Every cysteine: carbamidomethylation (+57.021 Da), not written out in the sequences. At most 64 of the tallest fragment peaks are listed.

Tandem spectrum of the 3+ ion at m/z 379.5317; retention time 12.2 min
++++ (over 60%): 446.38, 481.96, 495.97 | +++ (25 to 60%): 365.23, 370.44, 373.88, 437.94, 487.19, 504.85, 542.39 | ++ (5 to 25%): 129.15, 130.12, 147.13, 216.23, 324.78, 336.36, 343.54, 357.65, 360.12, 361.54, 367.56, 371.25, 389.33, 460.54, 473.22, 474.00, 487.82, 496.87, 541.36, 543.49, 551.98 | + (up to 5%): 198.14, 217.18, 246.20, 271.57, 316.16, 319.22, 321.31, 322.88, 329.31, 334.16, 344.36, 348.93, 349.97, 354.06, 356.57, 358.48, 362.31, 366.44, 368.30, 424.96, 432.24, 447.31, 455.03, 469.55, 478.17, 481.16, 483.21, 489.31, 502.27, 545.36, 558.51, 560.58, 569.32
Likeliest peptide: [+43.0058]-RRYEENVK
Confidence: 80%
Not ruled out: none of these (prob. 20%)
Measured neutral mass: 1135.573 Da
Peak labels: 129.15 [y1-H2O] | 147.13 [y1] | 246.20 [y2] | 324.78 [b4(2+)] | 373.88 [precursor-H2O(3+)] | 446.38 [b6(2+)] | 489.31 [y4] | 495.97 [b7(2+)]

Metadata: Sample species: Bacillus subtilis subsp. subtilis str. 168. Recorded for this sample: strain: 168 trp+; material: cells; extract: Lys-C digest; method: LTQ Orbitrap Elite, CID. Dissociation method: CID. Fragment masses are of low resolution, good to about 0.5 m/z.